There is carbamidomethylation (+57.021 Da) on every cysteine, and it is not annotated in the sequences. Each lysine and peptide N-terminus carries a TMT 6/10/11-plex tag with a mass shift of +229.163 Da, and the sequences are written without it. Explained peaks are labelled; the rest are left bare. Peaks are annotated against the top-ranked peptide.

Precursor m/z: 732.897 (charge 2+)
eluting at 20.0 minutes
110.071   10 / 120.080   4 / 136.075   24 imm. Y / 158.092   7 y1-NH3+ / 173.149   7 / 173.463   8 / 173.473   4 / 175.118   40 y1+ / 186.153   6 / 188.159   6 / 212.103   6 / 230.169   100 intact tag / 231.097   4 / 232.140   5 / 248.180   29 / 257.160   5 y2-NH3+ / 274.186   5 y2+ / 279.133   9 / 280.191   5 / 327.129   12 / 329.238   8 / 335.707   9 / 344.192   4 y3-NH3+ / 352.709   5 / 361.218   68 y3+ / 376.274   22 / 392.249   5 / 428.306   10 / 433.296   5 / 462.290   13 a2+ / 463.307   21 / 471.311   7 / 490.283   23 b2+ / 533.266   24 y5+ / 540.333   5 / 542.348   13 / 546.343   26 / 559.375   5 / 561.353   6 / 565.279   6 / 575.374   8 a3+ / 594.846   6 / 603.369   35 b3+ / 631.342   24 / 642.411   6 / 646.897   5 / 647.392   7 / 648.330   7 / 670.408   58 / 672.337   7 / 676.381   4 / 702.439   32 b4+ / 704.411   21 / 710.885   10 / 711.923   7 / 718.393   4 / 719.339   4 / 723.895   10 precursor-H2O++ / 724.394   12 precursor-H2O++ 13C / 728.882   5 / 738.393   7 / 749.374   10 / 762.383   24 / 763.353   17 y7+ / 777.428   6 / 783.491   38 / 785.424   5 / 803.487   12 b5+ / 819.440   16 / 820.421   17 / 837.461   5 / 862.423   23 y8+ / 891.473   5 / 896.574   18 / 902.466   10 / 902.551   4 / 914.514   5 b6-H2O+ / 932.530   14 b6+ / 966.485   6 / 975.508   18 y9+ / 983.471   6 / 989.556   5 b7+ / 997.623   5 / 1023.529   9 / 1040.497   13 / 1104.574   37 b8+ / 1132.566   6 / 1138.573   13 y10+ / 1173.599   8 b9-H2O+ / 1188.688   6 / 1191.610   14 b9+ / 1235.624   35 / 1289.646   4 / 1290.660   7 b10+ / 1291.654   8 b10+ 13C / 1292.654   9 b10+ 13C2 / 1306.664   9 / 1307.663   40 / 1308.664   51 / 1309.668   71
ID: PYLVTEGDSVR
P(correct): 0.99
Elemental formula: C62[13C]4H106N15[15N]O21
Explained intensity: 41%
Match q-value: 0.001
Measured neutral mass: 1463.779 Da
Stretches of unproven order: none

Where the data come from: Sample origin: Thermochaetoides thermophila. The proteins were cleaved with trypsin. Peptides were fragmented with HCD and the spectra were recorded on Q Exactive Plus.